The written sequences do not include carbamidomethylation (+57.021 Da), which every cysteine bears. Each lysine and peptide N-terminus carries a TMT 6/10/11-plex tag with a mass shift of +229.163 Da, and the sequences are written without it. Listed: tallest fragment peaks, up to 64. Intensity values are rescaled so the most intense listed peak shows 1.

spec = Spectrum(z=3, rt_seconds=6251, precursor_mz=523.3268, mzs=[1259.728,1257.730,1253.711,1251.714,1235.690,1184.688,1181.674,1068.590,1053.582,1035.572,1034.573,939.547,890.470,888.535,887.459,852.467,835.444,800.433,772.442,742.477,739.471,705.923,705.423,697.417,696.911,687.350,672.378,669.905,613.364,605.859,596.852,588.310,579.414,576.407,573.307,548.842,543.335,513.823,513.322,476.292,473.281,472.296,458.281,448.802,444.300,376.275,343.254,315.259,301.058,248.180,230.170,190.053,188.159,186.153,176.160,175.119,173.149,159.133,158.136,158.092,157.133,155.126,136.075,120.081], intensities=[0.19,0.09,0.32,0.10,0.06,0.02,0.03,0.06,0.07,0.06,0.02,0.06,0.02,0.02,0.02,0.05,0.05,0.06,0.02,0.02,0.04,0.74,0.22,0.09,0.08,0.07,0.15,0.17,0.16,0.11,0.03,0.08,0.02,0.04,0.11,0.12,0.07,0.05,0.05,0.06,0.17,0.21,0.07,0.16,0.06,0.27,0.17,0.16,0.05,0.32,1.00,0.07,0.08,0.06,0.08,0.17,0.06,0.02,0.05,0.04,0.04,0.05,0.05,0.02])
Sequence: LEAEYKK
P(correct): 99%
Mods: only the fixed ones
Molecular formula: C64[13C]12H125N12[15N]3O19
Calculated monoisotopic mass: 1566.9590 Da
Mass error: -0.3 ppm
Matched intensity: 38%
Bonds covered: 6 of 6
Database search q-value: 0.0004
From protein: SEC23-interacting protein (SEC23IP, Q9Y6Y8)
Protein positions: 366-372
Protein's organism: Homo sapiens
Measured neutral mass: 1566.959 Da
Order not shown by the fragments: none
Explained peaks: 136.075 imm Y, 230.170 cleaved tag, 315.259 a1, 343.254 b1, 376.275 y1, 444.300 a2, 448.802 y3++, 472.296 b2, 513.322 y4++, 513.823 y4++ M+1, 543.335 b3, 548.842 y5++, 596.852 b6++, 613.364 y6++, 672.378 b4, 835.444 b5

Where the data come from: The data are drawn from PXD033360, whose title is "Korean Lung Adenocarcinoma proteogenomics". The sample comes from Homo sapiens. Proteogenomic study of lung adenocarcinoma in never-smokers lacking EGFR and ALK alterations, integrating genome, transcriptome and TMT-based proteome and phosphoproteome of tumors and adjacent normal tissue. Tumors were classified into proliferation, immune, angiogenesis and metabolism subgroups with distinct outcomes. Each run is one high-pH fraction of a TMT 10-plex set mixing several patients' samples. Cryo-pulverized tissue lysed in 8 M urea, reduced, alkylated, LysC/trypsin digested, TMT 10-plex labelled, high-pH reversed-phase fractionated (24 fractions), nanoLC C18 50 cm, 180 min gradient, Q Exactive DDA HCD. The sample was digested using trypsin. Data were collected with HCD fragmentation on Q Exactive.